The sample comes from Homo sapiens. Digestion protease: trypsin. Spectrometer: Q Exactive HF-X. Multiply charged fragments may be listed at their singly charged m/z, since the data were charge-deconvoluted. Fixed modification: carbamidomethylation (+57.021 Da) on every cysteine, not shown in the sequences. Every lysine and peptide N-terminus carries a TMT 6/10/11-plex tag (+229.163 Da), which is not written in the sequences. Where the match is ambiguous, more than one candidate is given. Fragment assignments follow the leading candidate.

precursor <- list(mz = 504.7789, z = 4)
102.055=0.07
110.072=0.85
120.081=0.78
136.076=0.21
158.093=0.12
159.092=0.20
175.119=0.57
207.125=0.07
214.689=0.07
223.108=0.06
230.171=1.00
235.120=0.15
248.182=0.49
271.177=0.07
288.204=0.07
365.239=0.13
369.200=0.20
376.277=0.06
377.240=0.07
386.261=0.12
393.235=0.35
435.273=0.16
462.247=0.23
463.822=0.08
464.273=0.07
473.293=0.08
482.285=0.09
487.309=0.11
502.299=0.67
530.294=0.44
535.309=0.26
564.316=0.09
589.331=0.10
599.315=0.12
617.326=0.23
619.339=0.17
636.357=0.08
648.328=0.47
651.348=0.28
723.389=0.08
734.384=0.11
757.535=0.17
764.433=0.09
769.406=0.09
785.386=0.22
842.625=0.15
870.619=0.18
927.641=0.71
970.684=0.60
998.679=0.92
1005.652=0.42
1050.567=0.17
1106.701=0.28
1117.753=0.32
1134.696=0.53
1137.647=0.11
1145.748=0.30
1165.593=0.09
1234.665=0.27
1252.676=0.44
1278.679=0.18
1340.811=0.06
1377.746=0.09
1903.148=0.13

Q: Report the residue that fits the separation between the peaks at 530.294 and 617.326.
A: With a residue mass of 87.032, serine (S) matches the gap of 87.032.

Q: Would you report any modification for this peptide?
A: No modifications to list.

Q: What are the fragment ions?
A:
- 102.055: immonium E
- 110.072: immonium H
- 120.081: immonium F
- 136.076: immonium Y
- 158.093: y_1-NH3+
- 175.119: y_1+
- 230.171: cleaved tag
- 271.177: y_2-NH3+
- 288.204: y_2+
- 365.239: a_1+
- 393.235: b_1+
- 435.273: y_3+
- 502.299: a_2+
- 530.294: b_2+
- 564.316: y_4+
- 589.331: a_3+
- 599.315: b_3-H2O+
- 617.326: b_3+
- 636.357: internal YKD
- 651.348: y_5+
- 723.389: internal SYKD
- 764.433: y_6+
- 1137.647: b_5+
- 1234.665: b_6-H2O+
- 1252.676: b_6+

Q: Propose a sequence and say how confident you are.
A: {"YHSYKDLSEFLR": "confident"}

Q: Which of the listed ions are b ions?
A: b1, b2, b3, b5 and b6.

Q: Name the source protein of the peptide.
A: Carboxypeptidase D (CPD, O75976), residues 933 to 944.

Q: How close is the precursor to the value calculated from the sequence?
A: The theoretical value, m/z 504.7793, yields a relative error of -0.8 ppm.

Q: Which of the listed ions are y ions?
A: y1, y2, y3, y4, y5 and y6.